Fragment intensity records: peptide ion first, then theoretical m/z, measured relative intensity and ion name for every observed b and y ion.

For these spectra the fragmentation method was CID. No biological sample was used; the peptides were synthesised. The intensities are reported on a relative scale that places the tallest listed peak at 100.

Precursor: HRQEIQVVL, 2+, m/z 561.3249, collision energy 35
```text
231.170 [2] [y2]
396.709 [15] [b6 2+]
446.243 [74] [b7 2+]
458.297 [2] [y4]
495.778 [100] [b8 2+]
551.268 [3] [b4]
664.353 [4] [b5]
792.411 [4] [b6]
891.480 [6] [b7]
```

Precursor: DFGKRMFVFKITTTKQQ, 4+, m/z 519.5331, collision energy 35
```text
263.103 [2] [b2]
275.135 [1] [y2]
403.230 [2] [y3]
410.232 [2] [y7 2+]
419.558 [2] [b10 3+]
441.718 [2] [b7 2+]
447.591 [4] [y11 3+]
448.219 [4] [b4]
457.253 [7] [b11 3+]
474.280 [4] [y8 2+]
491.252 [100] [b8 2+]
504.278 [19] [y4]
543.304 [3] [y13 3+]
547.814 [3] [y9 2+]
558.301 [2] [b14 3+]
564.787 [4] [b9 2+]
586.003 [4] [y14 3+]
597.348 [3] [y10 2+]
600.999 [6] [b15 3+]
604.320 [2] [b5]
605.325 [75] [y5]
628.834 [17] [b10 2+]
643.685 [11] [b16 3+]
654.033 [3] [y16 3+]
670.882 [2] [y11 2+]
685.376 [7] [b11 2+]
706.373 [13] [y6]
735.900 [2] [b12 2+]
819.457 [2] [y7]
836.948 [1] [b14 2+]
900.995 [3] [b15 2+]
```

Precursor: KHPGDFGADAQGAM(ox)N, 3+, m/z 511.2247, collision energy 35
```text
266.161 [1] [b2]
280.096 [7] [y2]
341.669 [1] [b6 2+]
405.698 [7] [b8 2+]
408.155 [3] [y4]
463.212 [6] [b9 2+]
498.730 [4] [b10 2+]
535.262 [2] [b5]
536.213 [2] [y5]
562.760 [9] [b11 2+]
591.270 [4] [b12 2+]
607.250 [2] [y6]
626.789 [28] [b13 2+]
700.307 [100] [b14 2+]
702.286 [2] [y14 2+]
722.277 [2] [y7]
```

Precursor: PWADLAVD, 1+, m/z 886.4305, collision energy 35
```text
284.139 [4] [b2]
355.176 [7] [b3]
470.203 [43] [b4]
583.287 [22] [b5]
603.298 [2] [y6]
654.325 [63] [b6]
753.393 [100] [b7]
```

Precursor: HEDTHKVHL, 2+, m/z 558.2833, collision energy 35
```text
248.666 [79] [y4 2+]
267.109 [50] [b2]
269.161 [21] [y2]
368.229 [7] [y3]
483.183 [79] [b4]
489.754 [14] [y8 2+]
492.736 [100] [b8 2+]
748.337 [7] [b6]
847.406 [14] [b7]
849.458 [79] [y7]
```

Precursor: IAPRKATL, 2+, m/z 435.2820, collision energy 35
```text
185.128 [14] [b2]
233.150 [6] [y2]
343.221 [100] [y6 2+]
369.735 [10] [b7 2+]
378.740 [40] [y7 2+]
566.377 [4] [b5]
637.414 [8] [b6]
685.436 [51] [y6]
738.462 [1] [b7]
756.473 [3] [y7]
```

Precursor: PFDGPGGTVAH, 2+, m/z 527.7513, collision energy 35
```text
156.077 [10] [y1]
227.114 [10] [y2]
242.629 [6] [y5 2+]
245.128 [28] [b2]
319.666 [3] [y7 2+]
326.182 [4] [y3]
360.155 [40] [b3]
405.691 [3] [y9 2+]
417.177 [24] [b4]
427.230 [6] [y4]
479.225 [9] [y10 2+]
484.251 [13] [y5]
514.230 [5] [b5]
541.273 [5] [y6]
571.251 [2] [b6]
628.273 [2] [b7]
638.326 [49] [y7]
695.347 [50] [y8]
729.320 [2] [b8]
810.374 [100] [y9]
828.389 [6] [b9]
899.426 [22] [b10]
957.442 [16] [y10]
```

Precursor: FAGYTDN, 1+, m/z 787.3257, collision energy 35
```text
248.088 [5] [y2]
276.134 [11] [b3]
349.135 [23] [y3]
439.198 [31] [b4]
512.199 [35] [y4]
540.245 [30] [b5]
569.220 [43] [y5]
640.257 [14] [y6]
655.272 [100] [b6]
```